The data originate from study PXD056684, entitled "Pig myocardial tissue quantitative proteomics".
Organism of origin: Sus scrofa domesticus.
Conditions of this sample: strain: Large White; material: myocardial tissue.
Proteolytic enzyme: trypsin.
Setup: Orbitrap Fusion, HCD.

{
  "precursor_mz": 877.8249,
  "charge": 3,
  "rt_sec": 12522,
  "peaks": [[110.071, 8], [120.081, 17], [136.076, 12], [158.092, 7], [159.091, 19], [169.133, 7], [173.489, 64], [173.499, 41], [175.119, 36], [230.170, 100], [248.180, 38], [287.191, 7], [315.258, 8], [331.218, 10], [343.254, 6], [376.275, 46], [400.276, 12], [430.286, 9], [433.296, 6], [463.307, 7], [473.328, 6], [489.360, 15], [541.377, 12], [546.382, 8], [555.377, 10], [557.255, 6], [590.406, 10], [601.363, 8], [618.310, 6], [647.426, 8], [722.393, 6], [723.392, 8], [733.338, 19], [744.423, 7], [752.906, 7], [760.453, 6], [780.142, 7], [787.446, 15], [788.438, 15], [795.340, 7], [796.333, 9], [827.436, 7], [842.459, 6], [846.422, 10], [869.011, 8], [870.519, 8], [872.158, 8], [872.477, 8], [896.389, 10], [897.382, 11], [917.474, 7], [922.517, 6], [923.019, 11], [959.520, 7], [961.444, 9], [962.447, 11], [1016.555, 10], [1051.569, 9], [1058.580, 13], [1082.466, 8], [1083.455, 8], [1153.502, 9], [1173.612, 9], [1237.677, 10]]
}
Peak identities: y(1)-17 at 158.092 | y(1) at 175.119 | cleaved tag at 230.170 | b(1) at 287.191 | b(2) at 400.276 | y(5) at 601.363 | b(11)^2+ at 787.446 | b(6) at 788.438 | precursor-17^3+ at 872.158 | b(7) at 917.474 | y(15)^2+ at 922.517 | y(15)^2+ iso1 at 923.019 | y(9) at 959.520 | b(17)^2+ at 1051.569 | y(10) at 1058.580 | y(11) at 1173.612
Proposed peptide: [TMT6plex]-GLVSSDELAK[TMT6plex]DVTGAEALLER
P(correct): 99%
Runners-up: none close
Mods: a TMT 6/10/11-plex tag on the N-terminus and a TMT 6/10/11-plex tag on K10
Molecular formula: C108[13C]8H197N27[15N]2O39
Theoretical neutral mass: 2630.4533 Da
Explained intensity: 32%
Bonds covered: 10 of 20
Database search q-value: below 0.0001
Protein's organism: Sus scrofa
Precursor neutral mass: 2630.453 Da